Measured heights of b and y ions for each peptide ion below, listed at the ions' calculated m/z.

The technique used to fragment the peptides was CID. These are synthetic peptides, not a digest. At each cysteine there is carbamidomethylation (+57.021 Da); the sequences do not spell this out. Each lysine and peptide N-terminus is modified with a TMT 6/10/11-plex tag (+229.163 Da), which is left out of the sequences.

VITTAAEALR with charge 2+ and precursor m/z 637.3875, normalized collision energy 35
288.203 50 y2
329.239 480 b1
359.240 430 y3
442.323 300 b2
473.272 40 y9++
488.283 40 y4
543.370 170 b3
559.320 110 y5
630.357 60 y6
644.418 80 b4
715.455 320 b5
731.405 170 y7
786.492 280 b6
832.452 509 y8
915.535 619 b7
945.536 999 y9
986.572 350 b8
1099.656 170 b9

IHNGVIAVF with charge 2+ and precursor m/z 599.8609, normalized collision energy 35
265.155 10 y2
326.192 20 b4++
375.727 50 b5++
432.269 140 b6++
467.787 999 b7++
480.313 10 b2
517.321 679 b8++
750.446 50 b5
863.530 30 b6
934.567 30 b7

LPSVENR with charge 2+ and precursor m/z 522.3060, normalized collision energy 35
175.119 70 y1
289.162 500 y2
343.254 490 b1
418.204 10 y3
440.307 30 b2
527.339 40 b3
604.305 20 y5
626.407 140 b4
701.358 999 y6
755.450 689 b5
869.493 100 b6

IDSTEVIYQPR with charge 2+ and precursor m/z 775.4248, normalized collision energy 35
272.172 80 y2
343.254 170 b1
400.230 50 y3
458.281 819 b2
545.313 120 b3
563.294 140 y4
646.361 120 b4
676.378 150 y5
874.472 529 b6
904.489 120 y7
987.556 440 b7
1005.536 170 y8
1092.568 999 y9
1150.619 170 b8
1207.595 490 y10
1278.678 220 b9
1375.731 30 b10

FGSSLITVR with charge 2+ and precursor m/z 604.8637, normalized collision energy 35
175.119 168 y1
274.187 63 y2
375.235 95 y3
377.239 326 b1
434.260 137 b2
488.319 95 y4
521.292 116 b3
608.324 189 b4
688.435 147 y6
721.408 999 b5
775.467 168 y7
832.489 904 y8
834.492 978 b6
935.540 631 b7
1034.608 273 b8

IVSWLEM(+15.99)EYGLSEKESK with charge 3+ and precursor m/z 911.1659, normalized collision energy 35
442.323 333 b2
463.308 333 y2
475.308 333 y4++
583.345 333 y6++
668.398 333 y8++
715.434 333 b4
749.930 999 y9++
828.518 666 b5
957.561 333 b6
1070.574 333 b14++
1145.588 666 y15++
1165.683 333 y6
1195.122 999 y16++

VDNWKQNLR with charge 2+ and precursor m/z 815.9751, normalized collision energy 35
288.203 20 y2
329.239 70 b1
402.246 20 y3
444.266 360 b2
530.305 60 y4
537.325 30 y6++
551.326 20 b5++
558.308 50 b3
594.346 999 y7++
615.356 20 b6++
651.859 80 y8++
672.377 100 b7++
728.919 140 b8++
744.388 40 b4
887.562 60 y5
1073.642 60 y6
1101.646 40 b5
1187.685 300 y7
1229.704 20 b6
1302.712 110 y8
1343.747 40 b7
1456.831 90 b8